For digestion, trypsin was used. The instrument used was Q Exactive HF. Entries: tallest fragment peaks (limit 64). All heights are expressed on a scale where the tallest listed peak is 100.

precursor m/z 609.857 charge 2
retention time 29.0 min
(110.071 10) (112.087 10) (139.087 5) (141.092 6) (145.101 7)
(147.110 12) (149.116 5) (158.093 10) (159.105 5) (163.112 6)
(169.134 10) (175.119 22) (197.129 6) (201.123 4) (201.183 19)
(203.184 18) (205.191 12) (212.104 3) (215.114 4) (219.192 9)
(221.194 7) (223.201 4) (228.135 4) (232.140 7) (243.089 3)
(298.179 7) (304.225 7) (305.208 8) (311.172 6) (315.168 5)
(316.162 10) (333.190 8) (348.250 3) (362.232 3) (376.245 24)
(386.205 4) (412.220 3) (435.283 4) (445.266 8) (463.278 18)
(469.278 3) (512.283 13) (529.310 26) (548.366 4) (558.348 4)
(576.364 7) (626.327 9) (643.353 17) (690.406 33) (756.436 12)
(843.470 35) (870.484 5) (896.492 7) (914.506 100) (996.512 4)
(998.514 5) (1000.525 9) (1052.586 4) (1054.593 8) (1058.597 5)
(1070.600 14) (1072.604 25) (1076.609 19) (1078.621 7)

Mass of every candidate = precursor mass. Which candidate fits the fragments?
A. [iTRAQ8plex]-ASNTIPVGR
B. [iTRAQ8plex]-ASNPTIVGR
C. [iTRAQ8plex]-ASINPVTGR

C, peptide [iTRAQ8plex]-ASINPVTGR. b and y ions matched to peaks: 6 for A, 6 for B and 11 for C.

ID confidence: 99%
Fragment annotation:
imm. R-NH3	112.087
y1-NH3	158.093
y1	175.119
y2-NH3	215.114
y2	232.140
internal NPV	311.172
internal SIN	315.168
y3-NH3	316.162
y3	333.190
a1	348.250
b1	376.245
internal SINP	412.220
a2	435.283
b2-H2O	445.266
b2	463.278
y5-NH3	512.283
y5	529.310
a3	548.366
b3-H2O	558.348
b3	576.364
y6-NH3	626.327
y6	643.353
b4	690.406
y7	756.436
y8	843.470